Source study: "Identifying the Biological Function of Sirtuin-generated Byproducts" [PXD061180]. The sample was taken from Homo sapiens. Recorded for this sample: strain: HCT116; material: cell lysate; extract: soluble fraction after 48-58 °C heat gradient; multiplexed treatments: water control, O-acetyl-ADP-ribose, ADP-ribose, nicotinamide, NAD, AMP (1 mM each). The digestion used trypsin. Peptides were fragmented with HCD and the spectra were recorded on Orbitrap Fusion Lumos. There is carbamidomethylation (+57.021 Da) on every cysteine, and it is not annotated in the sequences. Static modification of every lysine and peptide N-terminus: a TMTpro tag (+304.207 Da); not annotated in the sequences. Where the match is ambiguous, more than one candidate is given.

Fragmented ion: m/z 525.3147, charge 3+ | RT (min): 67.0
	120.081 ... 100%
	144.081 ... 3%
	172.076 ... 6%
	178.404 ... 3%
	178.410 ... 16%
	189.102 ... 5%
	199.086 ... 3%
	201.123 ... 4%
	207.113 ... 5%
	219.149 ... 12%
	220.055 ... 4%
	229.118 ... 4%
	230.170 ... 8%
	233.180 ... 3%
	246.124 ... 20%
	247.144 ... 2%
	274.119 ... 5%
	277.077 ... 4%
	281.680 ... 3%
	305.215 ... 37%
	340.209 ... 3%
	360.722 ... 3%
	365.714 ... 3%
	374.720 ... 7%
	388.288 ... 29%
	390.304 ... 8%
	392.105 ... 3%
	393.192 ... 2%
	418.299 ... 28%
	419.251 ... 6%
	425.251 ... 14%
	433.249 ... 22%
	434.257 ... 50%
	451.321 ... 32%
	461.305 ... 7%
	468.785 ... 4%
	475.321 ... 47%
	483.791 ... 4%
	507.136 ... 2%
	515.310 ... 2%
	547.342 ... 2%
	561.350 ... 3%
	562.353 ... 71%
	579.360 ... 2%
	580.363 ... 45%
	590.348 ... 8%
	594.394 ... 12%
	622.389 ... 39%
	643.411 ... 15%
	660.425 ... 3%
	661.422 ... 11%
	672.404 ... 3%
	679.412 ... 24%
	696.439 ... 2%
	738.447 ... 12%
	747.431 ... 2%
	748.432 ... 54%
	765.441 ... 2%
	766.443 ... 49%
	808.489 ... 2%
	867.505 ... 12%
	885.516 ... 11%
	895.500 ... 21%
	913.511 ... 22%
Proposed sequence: IGFGSFVE(-h2o)K, strong, 85%
Modified residues: dehydration on E8
Precursor error: +3.9 ppm
Explained intensity: 64%
Bonds covered: 8 of 8
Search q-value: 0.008
Measured neutral mass: 1572.922 Da
Residues whose order the peaks leave open: none
Fragment ions:
	120.081 ... 100% = imm. F
	144.081 ... 3% = ?
	172.076 ... 6% = ?
	178.404 ... 3% = ?
	178.410 ... 16% = ?
	189.102 ... 5% = ?
	199.086 ... 3% = ?
	201.123 ... 4% = ?
	207.113 ... 5% = ?
	219.149 ... 12% = int(FV-CO)
	220.055 ... 4% = ?
	229.118 ... 4% = ?
	230.170 ... 8% = ?
	233.180 ... 3% = ?
	246.124 ... 20% = ?
	247.144 ... 2% = int(FV)
	274.119 ... 5% = ?
	277.077 ... 4% = ?
	281.680 ... 3% = y2^2+
	305.215 ... 37% = tag ion
	340.209 ... 3% = ?
	360.722 ... 3% = ?
	365.714 ... 3% = ?
	374.720 ... 7% = ?
	388.288 ... 29% = ?
	390.304 ... 8% = a1
	392.105 ... 3% = ?
	393.192 ... 2% = ?
	418.299 ... 28% = b1
	419.251 ... 6% = ?
	425.251 ... 14% = ?
	433.249 ... 22% = ?
	434.257 ... 50% = ?
	451.321 ... 32% = y1
	461.305 ... 7% = ?
	468.785 ... 4% = ?
	475.321 ... 47% = b2
	483.791 ... 4% = ?
	507.136 ... 2% = ?
	515.310 ... 2% = ?
	547.342 ... 2% = ?
	561.350 ... 3% = ?
	562.353 ... 71% = y2
	579.360 ... 2% = ?
	580.363 ... 45% = ?
	590.348 ... 8% = ?
	594.394 ... 12% = a3
	622.389 ... 39% = b3
	643.411 ... 15% = y3-H2O
	660.425 ... 3% = ?
	661.422 ... 11% = y3
	672.404 ... 3% = ?
	679.412 ... 24% = b4
	696.439 ... 2% = ?
	738.447 ... 12% = a5
	747.431 ... 2% = ?
	748.432 ... 54% = b5-H2O
	765.441 ... 2% = ?
	766.443 ... 49% = b5
	808.489 ... 2% = y4
	867.505 ... 12% = ?
	885.516 ... 11% = a6
	895.500 ... 21% = b6-H2O
	913.511 ... 22% = b6